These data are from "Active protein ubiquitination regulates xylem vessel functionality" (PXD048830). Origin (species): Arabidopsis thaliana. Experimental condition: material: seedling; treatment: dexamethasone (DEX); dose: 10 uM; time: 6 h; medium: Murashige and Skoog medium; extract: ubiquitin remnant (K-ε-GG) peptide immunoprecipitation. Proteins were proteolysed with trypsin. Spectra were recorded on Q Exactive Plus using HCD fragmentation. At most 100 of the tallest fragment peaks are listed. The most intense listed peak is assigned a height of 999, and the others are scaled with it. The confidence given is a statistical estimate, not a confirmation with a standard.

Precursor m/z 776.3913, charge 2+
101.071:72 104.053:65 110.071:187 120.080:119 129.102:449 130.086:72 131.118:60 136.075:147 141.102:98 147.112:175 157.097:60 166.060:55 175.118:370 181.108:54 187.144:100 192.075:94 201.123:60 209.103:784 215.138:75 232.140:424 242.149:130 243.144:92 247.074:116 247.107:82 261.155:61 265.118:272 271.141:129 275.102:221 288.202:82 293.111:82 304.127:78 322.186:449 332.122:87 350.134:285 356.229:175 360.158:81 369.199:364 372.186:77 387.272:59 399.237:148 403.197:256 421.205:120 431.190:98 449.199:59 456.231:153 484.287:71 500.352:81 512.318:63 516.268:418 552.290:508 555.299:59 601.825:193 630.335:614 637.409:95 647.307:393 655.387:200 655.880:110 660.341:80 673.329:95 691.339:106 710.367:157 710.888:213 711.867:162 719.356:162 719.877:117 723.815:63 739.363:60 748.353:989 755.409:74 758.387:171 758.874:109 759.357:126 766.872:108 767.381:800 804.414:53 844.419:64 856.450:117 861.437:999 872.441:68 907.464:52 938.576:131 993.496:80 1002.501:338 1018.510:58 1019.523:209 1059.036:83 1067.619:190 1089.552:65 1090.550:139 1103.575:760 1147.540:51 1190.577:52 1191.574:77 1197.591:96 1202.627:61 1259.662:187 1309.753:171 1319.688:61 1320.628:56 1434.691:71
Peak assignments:
y1 175.118
y2 232.140
y3 369.199
y4 516.268
y5 647.307
y6 748.353
y7 861.437
y8 1103.575
y8(2+) 552.290
y9(2+) 601.825
y10 1259.662
y10(2+) 630.335
y11(2+) 711.867
b2 293.111
b3 350.134
b4 449.199
b5 691.339
b10 1320.628
y7-17 844.419
b2-18 275.102
b3-18 332.122
b4-18 431.190
b5-18 673.329
a2 265.118
a4 421.205
p-18(2+) 767.381
GV-28 internal 129.102
GV internal 157.097
LT-28 internal 187.144
LT internal 215.138
K(+114.04)L internal 356.229
GVK(+114.04)L internal 512.318
M immonium 104.053
H immonium 110.071
F immonium 120.080
Y immonium 136.075
Proposed peptides: {"EYGVK(+114.04)LTMFHGR": "very high"}
Modifications: a diglycine remnant of ubiquitin on K5
Theoretical neutral mass: 1550.7664 Da
Intensity explained: 57%
Cleavages seen: 11 of 11
Measured neutral mass: 1550.768 Da
Order not shown by the fragments: none